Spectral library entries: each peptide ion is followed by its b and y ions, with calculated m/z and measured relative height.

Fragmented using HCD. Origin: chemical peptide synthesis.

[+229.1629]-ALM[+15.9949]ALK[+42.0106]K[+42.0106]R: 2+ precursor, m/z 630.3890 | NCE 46
175.119	1000 y1
301.207	950 b1
345.224	160 y2
414.291	480 b2
480.289	40 y7²⁺
515.330	90 y3
561.327	100 b3
628.414	110 y4
632.364	90 b4
699.451	400 y5
745.448	40 b5

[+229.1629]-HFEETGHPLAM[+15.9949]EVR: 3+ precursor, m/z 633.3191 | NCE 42
175.119	655 y1
184.118	18 b1²⁺
257.652	36 b2²⁺
274.187	782 y2
322.174	218 b3²⁺
367.229	1000 b1
386.695	127 b4²⁺
403.230	109 y3
416.223	73 y7²⁺
437.219	55 b5²⁺
465.730	73 b6²⁺
514.298	382 b2
534.259	200 b7²⁺
550.265	36 y4
582.785	36 b8²⁺
621.302	146 y5
639.327	55 b9²⁺
643.340	491 b3
734.387	127 y6
772.383	473 b4
831.439	182 y7
873.430	327 b5
930.452	691 b6
1067.511	73 b7

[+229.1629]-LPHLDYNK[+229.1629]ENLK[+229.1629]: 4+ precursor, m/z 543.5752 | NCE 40
289.187	430 b3²⁺
343.254	1000 b1
345.729	40 b4²⁺
376.276	250 y1
403.242	400 b5²⁺
440.307	450 b2
480.619	30 b8³⁺
484.774	20 b6²⁺
489.360	120 y2
523.633	20 b9³⁺
541.795	20 b7²⁺
545.355	90 y5²⁺
577.366	390 b3
602.377	150 y6²⁺
603.403	150 y3
683.908	230 y7²⁺
690.450	10 b4
732.445	110 y4
741.422	280 y8²⁺
797.964	120 y9²⁺
805.477	30 b5
866.493	10 y10²⁺

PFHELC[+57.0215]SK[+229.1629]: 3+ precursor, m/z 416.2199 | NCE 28
191.597	10 b3²⁺
232.158	50 y2²⁺
256.119	120 b4²⁺
312.173	190 y3²⁺
312.661	210 b5²⁺
368.715	20 y4²⁺
376.276	400 y1
382.187	170 b3
392.676	90 b6²⁺
463.308	1000 y2
501.766	60 y6²⁺
511.230	370 b4
575.300	120 y7²⁺
623.338	410 y3
624.314	230 b5
736.422	40 y4
784.345	10 b6
865.465	40 y5

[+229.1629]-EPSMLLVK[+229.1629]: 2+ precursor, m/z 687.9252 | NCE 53
359.213	1000 b1
376.276	590 y1
456.266	160 b2
475.344	190 y2
543.298	360 b3
588.428	100 y3
674.338	250 b4
701.512	50 y4
787.422	80 b5

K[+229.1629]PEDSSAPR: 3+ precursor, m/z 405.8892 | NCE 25
175.119	208 y1
228.163	113 b2²⁺
259.140	57 y5²⁺
272.172	302 y2
292.684	94 b3²⁺
343.209	321 y3
350.197	415 b4²⁺
393.713	132 b5²⁺
429.701	868 y8²⁺
437.229	38 b6²⁺
455.318	849 b2
472.748	38 b7²⁺
517.273	736 y5
584.361	132 b3
632.300	1000 y6
699.387	113 b4
761.342	755 y7

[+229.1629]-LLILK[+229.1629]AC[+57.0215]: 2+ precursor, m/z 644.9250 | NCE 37
343.254	1000 b1
456.338	460 b2
520.386	20 b5²⁺
555.904	10 b6²⁺
569.422	20 b3
607.344	10 y3
682.506	10 b4
720.428	20 y4
833.512	10 y5
946.596	20 y6

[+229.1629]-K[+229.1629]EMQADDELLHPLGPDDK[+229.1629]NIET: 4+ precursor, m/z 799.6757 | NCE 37
120.066	20 y1
294.218	30 b1²⁺
358.739	60 b2²⁺
424.259	30 b3²⁺
488.289	80 b4²⁺
523.807	40 b5²⁺
580.803	20 y8²⁺
581.321	170 b6²⁺
587.428	30 b1
590.315	120 b11³⁺
609.314	20 y9²⁺
622.666	20 b12³⁺
638.834	370 b7²⁺
660.361	20 b13³⁺
679.368	10 b14³⁺
703.355	1000 b8²⁺
714.383	100 y11²⁺
759.897	850 b9²⁺
816.439	360 b10²⁺
833.493	100 y5
884.969	30 b11²⁺
948.520	60 y6
1160.600	90 y8
1161.634	50 b6
1217.621	160 y9
1330.705	30 y10
1405.703	30 b8
1427.758	90 y11
1518.787	20 b9
1631.871	20 b10

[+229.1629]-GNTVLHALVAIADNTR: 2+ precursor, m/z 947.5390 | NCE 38
175.119	236 y1
276.167	73 y2
287.192	127 b1
390.210	1000 y3
401.235	218 b2
502.282	618 b3
505.237	73 y4
518.311	309 b8²⁺
567.845	200 b9²⁺
576.274	127 y5
601.351	891 b4
603.364	218 b10²⁺
659.906	36 b11²⁺
689.358	91 y6
714.435	782 b5
760.395	236 y7
851.494	382 b6
859.463	218 y8
922.531	291 b7
972.547	255 y9
1035.615	164 b8
1043.584	400 y10
1134.683	109 b9
1180.643	527 y11
1205.720	109 b10
1293.727	400 y12
1318.804	36 b11
1392.796	109 y13
1493.844	36 y14
1504.869	73 b13